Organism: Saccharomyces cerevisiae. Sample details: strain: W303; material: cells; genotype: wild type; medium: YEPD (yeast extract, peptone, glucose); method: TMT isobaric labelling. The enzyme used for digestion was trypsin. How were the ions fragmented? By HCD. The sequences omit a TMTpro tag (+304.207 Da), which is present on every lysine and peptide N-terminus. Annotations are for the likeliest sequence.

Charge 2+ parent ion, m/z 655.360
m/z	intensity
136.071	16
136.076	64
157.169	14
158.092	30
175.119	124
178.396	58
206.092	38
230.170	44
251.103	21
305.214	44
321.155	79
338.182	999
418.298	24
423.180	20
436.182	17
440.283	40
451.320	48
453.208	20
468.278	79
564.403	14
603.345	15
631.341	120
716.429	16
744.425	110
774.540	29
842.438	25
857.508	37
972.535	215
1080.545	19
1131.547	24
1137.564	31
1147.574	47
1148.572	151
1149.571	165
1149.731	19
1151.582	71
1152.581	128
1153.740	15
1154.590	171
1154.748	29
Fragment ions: y1 +R 175.119 | y2 +Y 338.182 | y3 +D 453.208 | y6 +YLL 842.438 | b1 +Y 468.278 | b2 +Y 631.341 | b3 +L 744.425 | b4 +L 857.508 | b5 +D 972.535 | y1-17 158.092 | y2-17 321.155 | y3-17 436.182 | a1 440.283 | a2 603.345 | a3 716.429 | imm(Y) 136.076 | tag ion 305.214
Peptide call: YYLLDYR
Match probability: 99%
Mods: only the fixed ones | Elemental formula: C57[13C]7H93N11[15N]2O16 | Calculated monoisotopic mass: 1308.7039 Da | Backbone bonds with an ion: 6 of 6 | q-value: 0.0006 | Observed mass: 1308.705 Da | Residues the ladder does not order: none